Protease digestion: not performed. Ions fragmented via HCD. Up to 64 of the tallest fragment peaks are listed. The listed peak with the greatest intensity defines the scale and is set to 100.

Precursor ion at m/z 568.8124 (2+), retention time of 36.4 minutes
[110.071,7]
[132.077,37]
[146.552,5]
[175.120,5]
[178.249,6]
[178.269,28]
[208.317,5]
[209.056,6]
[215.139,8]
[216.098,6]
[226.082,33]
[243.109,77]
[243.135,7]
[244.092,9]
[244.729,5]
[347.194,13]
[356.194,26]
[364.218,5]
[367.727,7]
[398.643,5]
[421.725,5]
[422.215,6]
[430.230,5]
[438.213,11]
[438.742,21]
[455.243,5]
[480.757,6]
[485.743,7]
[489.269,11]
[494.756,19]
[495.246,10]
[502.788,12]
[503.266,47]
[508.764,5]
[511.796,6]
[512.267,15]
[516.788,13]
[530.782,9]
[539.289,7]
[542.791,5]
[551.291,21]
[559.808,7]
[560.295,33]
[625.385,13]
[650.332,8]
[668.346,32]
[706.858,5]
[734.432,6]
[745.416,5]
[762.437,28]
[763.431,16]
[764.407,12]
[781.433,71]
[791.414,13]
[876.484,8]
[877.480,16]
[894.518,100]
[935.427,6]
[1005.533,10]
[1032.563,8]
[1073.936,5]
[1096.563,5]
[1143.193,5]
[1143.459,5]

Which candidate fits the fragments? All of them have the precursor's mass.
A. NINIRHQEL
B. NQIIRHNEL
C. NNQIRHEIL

B, sequence NQIIRHNEL. The matched b and y ions number 6 for A, 12 for B and 3 for C.

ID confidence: very high, 99%
Fragment assignments: 668.346 [y5]; 781.433 [y6]; 894.518 [y7]; 511.796 [y8^2+]; 243.109 [b2]; 356.194 [b3]; 625.385 [b5]; 762.437 [b6]; 876.484 [b7]; 438.742 [b7^2+]; 1005.533 [b8]; 503.266 [b8^2+]; 243.135 [y2-H2O]; 650.332 [y5-H2O]; 763.431 [y6-H2O]; 764.407 [y6-NH3]; 877.480 [y7-NH3]; 502.788 [y8-H2O^2+]; 226.082 [b2-NH3]; 745.416 [b6-NH3]; 430.230 [b7-NH3^2+]; 494.756 [b8-NH3^2+]; 559.808 [precursor-H2O^2+]; 560.295 [precursor-NH3^2+]; 216.098 [NE-CO internal]; 244.092 [NE internal]; 110.071 [immonium H]